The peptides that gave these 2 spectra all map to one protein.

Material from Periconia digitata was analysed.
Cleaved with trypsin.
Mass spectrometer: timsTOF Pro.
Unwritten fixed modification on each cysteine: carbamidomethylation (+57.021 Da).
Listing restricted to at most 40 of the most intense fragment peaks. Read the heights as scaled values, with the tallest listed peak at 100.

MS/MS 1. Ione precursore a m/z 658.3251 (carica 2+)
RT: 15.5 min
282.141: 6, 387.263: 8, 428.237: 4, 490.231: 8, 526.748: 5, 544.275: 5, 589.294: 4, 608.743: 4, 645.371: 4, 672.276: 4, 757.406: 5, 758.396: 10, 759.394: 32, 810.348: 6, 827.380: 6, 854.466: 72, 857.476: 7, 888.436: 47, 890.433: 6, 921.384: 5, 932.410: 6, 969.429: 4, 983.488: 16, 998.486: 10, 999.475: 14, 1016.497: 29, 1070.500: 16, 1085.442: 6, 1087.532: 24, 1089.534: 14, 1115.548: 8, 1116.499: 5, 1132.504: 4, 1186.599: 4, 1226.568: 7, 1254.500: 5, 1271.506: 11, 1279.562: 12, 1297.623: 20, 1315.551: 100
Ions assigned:
759.394: y6
888.436: y7 +E
1016.497: y8 +Q
1087.532: y9 +A
544.275: y9(2+)
1186.599: y10 +V
672.276: b6
998.486: y8-18
999.475: y8-17
1070.500: y9-17
282.141: b3-18
Best match: EVAQEDQELVR (0.99)

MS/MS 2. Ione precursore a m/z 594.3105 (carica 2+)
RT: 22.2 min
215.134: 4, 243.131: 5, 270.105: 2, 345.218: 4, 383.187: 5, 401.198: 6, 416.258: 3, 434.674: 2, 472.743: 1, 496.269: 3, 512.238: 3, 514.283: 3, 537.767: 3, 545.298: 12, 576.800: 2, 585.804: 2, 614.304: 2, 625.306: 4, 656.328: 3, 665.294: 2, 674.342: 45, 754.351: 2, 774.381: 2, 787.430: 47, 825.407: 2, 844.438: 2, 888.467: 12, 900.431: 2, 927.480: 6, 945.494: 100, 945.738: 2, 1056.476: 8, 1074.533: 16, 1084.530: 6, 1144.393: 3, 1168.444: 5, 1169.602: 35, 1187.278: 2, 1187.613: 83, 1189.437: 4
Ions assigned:
345.218: y3 +GLR
416.258: y4 +A
545.298: y5 +E
674.342: y6 +E
787.430: y7 +L
888.467: y8 +T
945.494: y9 +G
1074.533: y10 +E
537.767: y10(2+)
243.131: b2 +LE
401.198: b4 +GT
514.283: b5 +L
900.431: b9
656.328: y6-18
927.480: y9-18
383.187: b4-18
496.269: b5-18
625.306: b6-18
754.351: b7-18
825.407: b8-18
215.134: a2
585.804: precursor-17(2+)
1187.613: precursor
Best match: LEGTLEEAGLR (0.99)

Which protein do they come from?
Sulfite reductase [NADPH] subunit beta (PDIGIT_LOCUS1883, A0A9W4U4V3).